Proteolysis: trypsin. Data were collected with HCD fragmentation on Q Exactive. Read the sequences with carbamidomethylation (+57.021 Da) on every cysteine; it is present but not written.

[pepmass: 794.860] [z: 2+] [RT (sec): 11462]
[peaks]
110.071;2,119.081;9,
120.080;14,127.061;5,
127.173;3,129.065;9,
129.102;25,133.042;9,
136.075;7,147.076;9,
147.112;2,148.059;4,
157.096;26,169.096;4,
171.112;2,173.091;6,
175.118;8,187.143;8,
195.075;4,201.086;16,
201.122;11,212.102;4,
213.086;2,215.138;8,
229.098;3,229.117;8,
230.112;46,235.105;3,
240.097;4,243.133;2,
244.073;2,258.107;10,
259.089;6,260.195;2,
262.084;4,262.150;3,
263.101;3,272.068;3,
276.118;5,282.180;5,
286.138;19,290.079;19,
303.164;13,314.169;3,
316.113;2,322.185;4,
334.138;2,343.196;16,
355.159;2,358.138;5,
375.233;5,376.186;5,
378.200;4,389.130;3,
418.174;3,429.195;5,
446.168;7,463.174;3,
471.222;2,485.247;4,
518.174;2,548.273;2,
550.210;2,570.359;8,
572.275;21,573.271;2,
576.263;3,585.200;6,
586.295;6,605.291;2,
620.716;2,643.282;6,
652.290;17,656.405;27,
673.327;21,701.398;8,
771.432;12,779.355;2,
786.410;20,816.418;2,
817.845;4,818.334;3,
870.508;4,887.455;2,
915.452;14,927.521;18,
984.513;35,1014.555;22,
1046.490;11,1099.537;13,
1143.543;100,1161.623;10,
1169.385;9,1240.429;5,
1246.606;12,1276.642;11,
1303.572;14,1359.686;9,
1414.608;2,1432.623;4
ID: GVECPMELSTYFR
How sure: 0.99
Modifications: only the fixed ones
Elemental formula: C69H105N17O22S2
Monoisotopic mass: 1587.7062 Da
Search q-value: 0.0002
Neutral mass: 1587.705 Da
Annotation:
y9 1143.543
b2 157.096
a2 129.102
y9^2+ 572.275
y5 673.327
y6 786.410
b3 286.138
y10^2+ 652.290
y7 915.452
F immonium 120.080
y10 1303.572
y8 1046.490
C(cam) immonium 133.042
y1 175.118
Y immonium 136.075
b4 446.168
y4 586.295
y10-18^2+ 643.282
y11 1432.623
y2 322.185
y3 485.247
int CPM 389.130
a4 418.174
int ECPM 518.174
int PMEL 471.222